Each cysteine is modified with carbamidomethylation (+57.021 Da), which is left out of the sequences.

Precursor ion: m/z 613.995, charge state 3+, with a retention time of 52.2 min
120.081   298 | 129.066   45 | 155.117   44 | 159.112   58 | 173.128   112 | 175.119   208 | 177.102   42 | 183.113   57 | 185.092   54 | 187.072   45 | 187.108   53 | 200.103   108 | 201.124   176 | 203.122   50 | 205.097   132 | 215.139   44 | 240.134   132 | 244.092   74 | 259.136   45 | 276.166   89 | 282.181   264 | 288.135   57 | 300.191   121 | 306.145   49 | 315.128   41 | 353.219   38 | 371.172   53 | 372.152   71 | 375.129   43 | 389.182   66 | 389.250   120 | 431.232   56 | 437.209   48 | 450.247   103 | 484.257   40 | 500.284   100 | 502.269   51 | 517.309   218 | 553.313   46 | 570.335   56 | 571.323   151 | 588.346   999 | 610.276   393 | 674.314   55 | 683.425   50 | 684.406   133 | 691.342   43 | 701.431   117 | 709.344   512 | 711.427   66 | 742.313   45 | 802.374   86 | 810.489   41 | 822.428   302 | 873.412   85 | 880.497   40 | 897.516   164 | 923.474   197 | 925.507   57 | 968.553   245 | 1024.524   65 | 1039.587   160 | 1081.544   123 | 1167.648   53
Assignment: unassigned

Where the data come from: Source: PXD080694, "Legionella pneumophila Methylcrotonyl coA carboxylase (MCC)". The study covers Legionella pneumophila subsp. pneumophila and Legionella pneumophila subsp. pneumophila str. Philadelphia 1. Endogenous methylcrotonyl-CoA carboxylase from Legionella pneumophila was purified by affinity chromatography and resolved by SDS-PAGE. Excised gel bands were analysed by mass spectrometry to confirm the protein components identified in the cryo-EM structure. Sample details: strain: Philadelphia 1 (ATCC 33152); extract: StrepXT affinity purification, SDS-PAGE gel band. Proteins were proteolysed with trypsin. Tandem mass spectra were obtained on Orbitrap Exploris 240.